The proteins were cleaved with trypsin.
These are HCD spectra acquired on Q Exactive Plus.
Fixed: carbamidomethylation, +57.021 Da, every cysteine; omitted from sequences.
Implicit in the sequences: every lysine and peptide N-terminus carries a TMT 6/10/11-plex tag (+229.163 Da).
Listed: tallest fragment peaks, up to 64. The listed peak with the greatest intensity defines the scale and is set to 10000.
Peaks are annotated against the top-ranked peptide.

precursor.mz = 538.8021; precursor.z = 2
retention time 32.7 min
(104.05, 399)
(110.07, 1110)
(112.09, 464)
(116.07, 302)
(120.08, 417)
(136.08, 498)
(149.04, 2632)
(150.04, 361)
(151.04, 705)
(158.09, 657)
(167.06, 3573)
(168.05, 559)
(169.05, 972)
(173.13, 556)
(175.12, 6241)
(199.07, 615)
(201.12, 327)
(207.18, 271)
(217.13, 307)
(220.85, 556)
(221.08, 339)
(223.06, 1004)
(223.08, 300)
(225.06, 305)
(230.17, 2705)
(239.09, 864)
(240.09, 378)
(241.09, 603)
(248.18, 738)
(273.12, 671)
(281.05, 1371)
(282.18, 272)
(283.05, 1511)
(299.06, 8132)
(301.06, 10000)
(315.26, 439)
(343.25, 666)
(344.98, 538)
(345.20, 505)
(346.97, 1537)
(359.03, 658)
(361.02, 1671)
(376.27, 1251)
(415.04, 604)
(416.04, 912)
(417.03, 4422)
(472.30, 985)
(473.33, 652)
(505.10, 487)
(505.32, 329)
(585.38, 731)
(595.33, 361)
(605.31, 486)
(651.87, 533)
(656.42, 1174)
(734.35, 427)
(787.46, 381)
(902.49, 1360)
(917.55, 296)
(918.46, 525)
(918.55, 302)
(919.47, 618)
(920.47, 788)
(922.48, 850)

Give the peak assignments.
175.12 [y(1)] | 605.31 [y(5)] | 734.35 [y(6)] | 343.25 [b(1)] | 472.30 [b(2)] | 585.38 [b(3)] | 656.42 [b(4)] | 787.46 [b(5)] | 902.49 [b(6)] | 158.09 [y(1)-17] | 273.12 [y(2)-17] | 315.26 [a(1)] | 104.05 [Imm-M] | 112.09 [Imm-R-17] | 230.17 [intact tag]

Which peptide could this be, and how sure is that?
  LEIAMDR [confident]

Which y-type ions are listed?
y1, y5 and y6.